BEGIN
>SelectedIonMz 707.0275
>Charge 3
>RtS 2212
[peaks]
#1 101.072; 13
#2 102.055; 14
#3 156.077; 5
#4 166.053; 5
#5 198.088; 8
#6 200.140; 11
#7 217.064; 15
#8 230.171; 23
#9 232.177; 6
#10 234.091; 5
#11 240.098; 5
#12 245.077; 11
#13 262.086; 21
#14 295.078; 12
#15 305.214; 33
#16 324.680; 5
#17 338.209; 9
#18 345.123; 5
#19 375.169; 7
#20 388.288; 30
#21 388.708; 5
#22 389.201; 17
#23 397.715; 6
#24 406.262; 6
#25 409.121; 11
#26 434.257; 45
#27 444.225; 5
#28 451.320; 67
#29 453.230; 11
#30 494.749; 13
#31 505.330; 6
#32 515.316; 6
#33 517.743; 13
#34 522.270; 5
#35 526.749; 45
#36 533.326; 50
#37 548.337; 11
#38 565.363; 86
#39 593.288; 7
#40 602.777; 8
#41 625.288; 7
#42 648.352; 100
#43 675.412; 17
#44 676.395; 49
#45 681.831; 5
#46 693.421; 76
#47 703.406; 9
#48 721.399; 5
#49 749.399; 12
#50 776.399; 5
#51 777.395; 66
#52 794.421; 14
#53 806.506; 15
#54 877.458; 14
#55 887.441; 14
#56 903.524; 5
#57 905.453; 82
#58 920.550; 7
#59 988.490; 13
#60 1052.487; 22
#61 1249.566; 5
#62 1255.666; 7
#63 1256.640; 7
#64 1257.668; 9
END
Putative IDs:
#1 (+304.21)-EVDEQM(+15.99)M(+15.99)NIQNK(+304.21) [0.99]
Chemical formula: C75[13C]14H149N19[15N]4O31S2 | Theoretical neutral mass: 2118.0582 Da | Precursor neutral mass: 2118.061 Da | Order not shown by the fragments: none
Fragment matches:
  101.072 imm Q
  102.055 imm E
  234.091 internal-M(+15.99)N-CO
  245.077 internal-DE
  262.086 internal-M(+15.99)N
  295.078 internal-M(+15.99)M(+15.99)
  305.214 cleaved tag
  375.169 internal-M(+15.99)NI
  406.262 a(1)
  409.121 internal-M(+15.99)M(+15.99)N
  434.257 b(1)
  451.320 y(1)
  505.330 a(2)
  515.316 b(2)-H2O
  533.326 b(2)
  548.337 y(2)-NH3
  565.363 y(2)
  648.352 b(3)
  675.412 y(3)-H2O
  676.395 y(3)-NH3
  693.421 y(3)
  749.399 a(4)
  777.395 b(4)
  806.506 y(4)
  877.458 a(5)
  887.441 b(5)-H2O
  903.524 y(5)-NH3
  905.453 b(5)
  920.550 y(5)
  988.490 b(6)-CH4SO
  1052.487 b(6)
  1249.566 b(8)-CH4SO

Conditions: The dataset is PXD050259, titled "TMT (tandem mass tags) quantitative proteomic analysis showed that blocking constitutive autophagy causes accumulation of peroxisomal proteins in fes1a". The sample was taken from Arabidopsis thaliana. Digestion: trypsin. Instrument: Q Exactive HF; fragmentation: HCD.